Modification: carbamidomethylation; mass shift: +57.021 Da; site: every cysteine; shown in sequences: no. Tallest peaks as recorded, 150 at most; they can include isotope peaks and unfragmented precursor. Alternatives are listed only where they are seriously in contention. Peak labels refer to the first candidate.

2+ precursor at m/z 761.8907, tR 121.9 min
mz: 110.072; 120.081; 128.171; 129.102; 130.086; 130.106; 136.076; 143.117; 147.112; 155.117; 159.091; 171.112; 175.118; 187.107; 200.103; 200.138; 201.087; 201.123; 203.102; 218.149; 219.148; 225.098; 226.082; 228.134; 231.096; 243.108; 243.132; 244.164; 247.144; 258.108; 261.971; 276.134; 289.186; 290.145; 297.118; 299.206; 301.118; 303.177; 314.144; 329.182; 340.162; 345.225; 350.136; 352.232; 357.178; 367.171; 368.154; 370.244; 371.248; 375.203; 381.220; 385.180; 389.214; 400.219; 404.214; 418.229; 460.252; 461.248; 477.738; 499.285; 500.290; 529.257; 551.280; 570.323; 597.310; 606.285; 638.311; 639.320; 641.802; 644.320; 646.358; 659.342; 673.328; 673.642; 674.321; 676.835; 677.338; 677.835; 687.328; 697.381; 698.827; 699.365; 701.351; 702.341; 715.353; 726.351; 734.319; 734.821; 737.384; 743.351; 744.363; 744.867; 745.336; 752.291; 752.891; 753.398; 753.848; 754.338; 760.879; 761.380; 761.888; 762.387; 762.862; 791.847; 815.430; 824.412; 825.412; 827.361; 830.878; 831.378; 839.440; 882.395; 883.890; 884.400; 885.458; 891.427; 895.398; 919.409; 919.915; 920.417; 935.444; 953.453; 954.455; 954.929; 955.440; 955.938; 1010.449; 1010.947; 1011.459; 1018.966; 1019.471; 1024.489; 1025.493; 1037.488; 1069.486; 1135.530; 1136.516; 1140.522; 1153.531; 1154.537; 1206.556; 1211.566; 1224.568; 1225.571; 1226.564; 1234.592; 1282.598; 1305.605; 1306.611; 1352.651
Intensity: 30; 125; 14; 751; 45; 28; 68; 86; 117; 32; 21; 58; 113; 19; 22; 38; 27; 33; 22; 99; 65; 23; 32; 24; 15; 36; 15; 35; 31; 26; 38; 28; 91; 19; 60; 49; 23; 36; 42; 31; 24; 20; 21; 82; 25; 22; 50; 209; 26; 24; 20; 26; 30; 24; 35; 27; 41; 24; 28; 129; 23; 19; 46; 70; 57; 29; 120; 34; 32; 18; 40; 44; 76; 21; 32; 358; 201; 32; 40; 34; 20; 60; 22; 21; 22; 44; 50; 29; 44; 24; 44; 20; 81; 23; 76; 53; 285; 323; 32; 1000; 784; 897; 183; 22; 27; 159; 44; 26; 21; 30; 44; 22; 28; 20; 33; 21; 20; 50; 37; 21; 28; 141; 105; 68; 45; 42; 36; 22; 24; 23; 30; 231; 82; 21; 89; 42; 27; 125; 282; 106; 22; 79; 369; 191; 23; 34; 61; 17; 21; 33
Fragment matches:
  120.081 immonium F
  129.102 y1-H2O
  130.086 y1-NH3
  130.106 y1-H2O 13C
  143.117 a2
  147.112 y1
  171.112 b2
  187.107 internal SV
  200.138 y2-H2O
  201.087 internal AE
  201.123 y2-NH3
  218.149 y2
  258.108 internal DAA
  289.186 y3
  299.206 b3
  329.182 internal KAE
  350.136 internal SFD
  352.232 b4-H2O
  370.244 b4
  371.248 b4 13C
  400.219 internal KAEA
  404.214 y4
  499.285 b5
  500.290 b5 13C
  551.280 y5
  570.323 b6
  638.311 y6
  639.320 y6 13C
  676.835 y13^2
  677.338 y13^2 13C
  677.835 y13^2 13C2
  699.365 b7
  737.384 y7
  761.888 p^2
  762.387 p^2 13C
  824.412 y8
  825.412 y8 13C
  885.458 b9
  935.444 y9-H2O
  953.453 y9
  954.455 y9 13C
  1024.489 y10
  1025.493 y10 13C
  1135.530 y11-H2O
  1153.531 y11
  1154.537 y11 13C
  1206.556 y12-H2O
  1224.568 y12
  1225.571 y12 13C
  1226.564 y12 13C2
  1234.592 b12
  1352.651 y13
Sequences that fit:
1. GLKAEAESVSFDAAK: confident
PTMs: none; Chemical formula: C66H107N17O24; Theoretical neutral mass: 1521.7675 Da; Precursor mass error: -0.4 ppm; Explained intensity: 57%; Residues whose order the peaks leave open: G1-L2

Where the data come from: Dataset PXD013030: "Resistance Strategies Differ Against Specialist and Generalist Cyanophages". Experimental condition: organism: Synechococcus; treatment: cyanophage infection. Proteolytic enzyme: trypsin. Mass spectrometer Q Exactive, fragmentation HCD.